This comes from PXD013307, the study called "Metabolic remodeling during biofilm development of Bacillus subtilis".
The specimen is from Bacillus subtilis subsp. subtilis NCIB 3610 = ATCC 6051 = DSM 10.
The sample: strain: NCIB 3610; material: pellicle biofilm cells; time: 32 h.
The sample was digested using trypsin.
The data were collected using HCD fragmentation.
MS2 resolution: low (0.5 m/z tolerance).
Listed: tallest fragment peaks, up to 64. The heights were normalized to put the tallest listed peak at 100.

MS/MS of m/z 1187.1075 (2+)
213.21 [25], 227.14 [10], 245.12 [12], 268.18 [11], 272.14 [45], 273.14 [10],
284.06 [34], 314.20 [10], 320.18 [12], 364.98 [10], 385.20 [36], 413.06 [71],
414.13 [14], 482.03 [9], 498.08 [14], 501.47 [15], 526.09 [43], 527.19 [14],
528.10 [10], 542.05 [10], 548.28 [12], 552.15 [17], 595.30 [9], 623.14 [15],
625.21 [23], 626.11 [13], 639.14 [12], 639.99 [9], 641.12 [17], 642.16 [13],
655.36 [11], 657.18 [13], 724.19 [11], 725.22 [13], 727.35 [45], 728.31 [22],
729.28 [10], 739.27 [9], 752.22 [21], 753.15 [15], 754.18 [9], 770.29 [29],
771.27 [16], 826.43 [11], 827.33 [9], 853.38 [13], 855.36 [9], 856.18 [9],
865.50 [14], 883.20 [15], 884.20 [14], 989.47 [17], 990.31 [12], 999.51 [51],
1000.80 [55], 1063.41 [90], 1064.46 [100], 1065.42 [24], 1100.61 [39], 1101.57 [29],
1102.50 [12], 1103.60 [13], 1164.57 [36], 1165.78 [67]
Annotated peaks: 1063.41 [y9] | 272.14 [y2] | 385.20 [y3] | 1164.57 [y10] | 770.29 [b7] | 752.22 [b7-H2O] | 641.12 [b6] | 552.15 [b5-H2O] | 771.27 [b7 isotope] | 623.14 [b6-H2O] | 245.12 [b2] | 548.28 [y4] | 855.36 [a8]
Best match: EDLPDAEIVNLTPGTM[Oxidation]LYLPR
Probability correct: 99%
Mods: oxidation on M16 | Chemical formula: C105H169N25O35S | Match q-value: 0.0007 | Protein's organism: Bacillus subtilis | Neutral mass: 2372.200 Da | Order not fixed by the main ion series: E1-D2, L3-A6, I8-L11, P13-L17, P20-R21